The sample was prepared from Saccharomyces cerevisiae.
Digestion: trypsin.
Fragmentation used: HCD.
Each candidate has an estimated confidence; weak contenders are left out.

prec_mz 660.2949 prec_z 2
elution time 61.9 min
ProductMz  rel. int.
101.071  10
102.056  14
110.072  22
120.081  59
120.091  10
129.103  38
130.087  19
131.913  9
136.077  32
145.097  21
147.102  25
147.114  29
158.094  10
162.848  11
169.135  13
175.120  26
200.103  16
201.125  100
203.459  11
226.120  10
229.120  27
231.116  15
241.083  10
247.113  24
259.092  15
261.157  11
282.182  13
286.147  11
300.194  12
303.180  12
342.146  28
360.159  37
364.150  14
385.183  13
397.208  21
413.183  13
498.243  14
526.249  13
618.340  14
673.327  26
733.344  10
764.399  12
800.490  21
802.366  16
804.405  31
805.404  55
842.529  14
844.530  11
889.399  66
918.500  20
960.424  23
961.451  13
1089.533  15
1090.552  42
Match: [Gln->pyro-Glu]-QFTASEFESYK [secure]
Mods: cyclisation to pyroglutamate on the N-terminus
Calculated monoisotopic mass: 1318.5717 Da
Mass error: +2.6 ppm
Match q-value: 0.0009
From protein: Mitochondrial 2-methylisocitrate lyase ICL2 (ICL2, Q12031)
Species: Saccharomyces cerevisiae
Residues whose order the peaks leave open: Q1-T3, S9-Y10
Fragment assignments: 101.07 imm Q | 102.06 imm E | 120.08 imm F | 129.10 y1-H2O | 130.09 y1-NH3 | 136.08 imm Y | 147.11 y1 | 231.12 a2 | 342.15 b3-H2O | 360.16 b3 | 364.15 internal SEF | 397.21 y3 | 413.18 b4-H2O | 526.25 y4 | 673.33 y5 | 802.37 y6 | 889.40 y7 | 960.42 y8